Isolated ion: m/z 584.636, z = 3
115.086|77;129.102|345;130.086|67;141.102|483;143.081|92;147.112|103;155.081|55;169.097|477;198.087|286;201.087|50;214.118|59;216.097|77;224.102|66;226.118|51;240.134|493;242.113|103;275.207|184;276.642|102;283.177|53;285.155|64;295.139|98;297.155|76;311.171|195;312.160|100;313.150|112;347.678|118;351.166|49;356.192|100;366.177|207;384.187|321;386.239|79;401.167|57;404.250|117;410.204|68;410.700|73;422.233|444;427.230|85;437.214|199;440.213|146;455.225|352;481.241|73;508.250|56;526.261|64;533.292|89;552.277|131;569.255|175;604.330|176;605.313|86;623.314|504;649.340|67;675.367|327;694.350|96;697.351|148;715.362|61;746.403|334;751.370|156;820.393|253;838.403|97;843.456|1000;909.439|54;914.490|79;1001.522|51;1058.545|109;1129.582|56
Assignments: y(1) +K (147.11), y(2) +K (275.21), y(3) +E (404.25), y(4) +E (533.29), y(5) +A (604.33), y(6) +A (675.37), y(7) +A (746.40), y(8) +P (843.46), y(8)++ (422.23), y(9) +A (914.49), y(10) +S (1001.52), y(11) +G (1058.55), y(12) +A (1129.58), y(14)++ +PA (649.34), b(2) +PA (169.10), b(3) +G (226.12), b(4) +S (313.15), b(5) +A (384.19), b(6) +A (455.23), b(7) +P (552.28), b(8) +A (623.31), b(9) +A (694.35), b(10) +G (751.37), b(11) +S (838.40), b(12) +A (909.44), y(1)-H2O (129.10), y(1)-NH3 (130.09), y(3)-H2O (386.24), b(4)-H2O (295.14), b(5)-H2O (366.18), b(6)-H2O (437.21), b(11)-H2O (820.39), a(2) (141.10), a(4) (285.16), a(5) (356.19), a(6) (427.23), AA-CO internal (115.09), AA internal (143.08), AGS-H2O internal (198.09), AE internal (201.09), AAA internal (214.12), AGS internal (216.10), AAP internal (240.13), PAAG internal (297.16), AAPA internal (311.17), AAEE internal (401.17), PAAAE internal (440.21), PAAAEE internal (569.26)
Best candidate: PAGSAAPAAGSAPAAAEEKK
Assignment confidence: tentative, 50%
Alternative assignments: APGSAAPAAGSAPAAAEEKK (speculative, 25%); another sequence or form (speculative, 25%)
The order of two neighbouring residues is in doubt.

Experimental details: The sample material stems from Homo sapiens. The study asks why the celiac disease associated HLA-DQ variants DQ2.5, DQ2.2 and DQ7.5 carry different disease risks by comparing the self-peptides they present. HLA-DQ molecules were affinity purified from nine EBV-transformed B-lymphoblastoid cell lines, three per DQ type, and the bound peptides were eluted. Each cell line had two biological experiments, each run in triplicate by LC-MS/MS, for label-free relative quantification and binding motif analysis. Sample conditions: strain: EBV-transformed B-lymphoblastoid cell line; material: cells; medium: RPMI with 10% fetal calf serum; extract: HLA-DQ bound peptides, anti-DQ affinity purification and acid elution; method: nano-LC C18, Q Exactive data-dependent acquisition, positive mode. These are HCD spectra.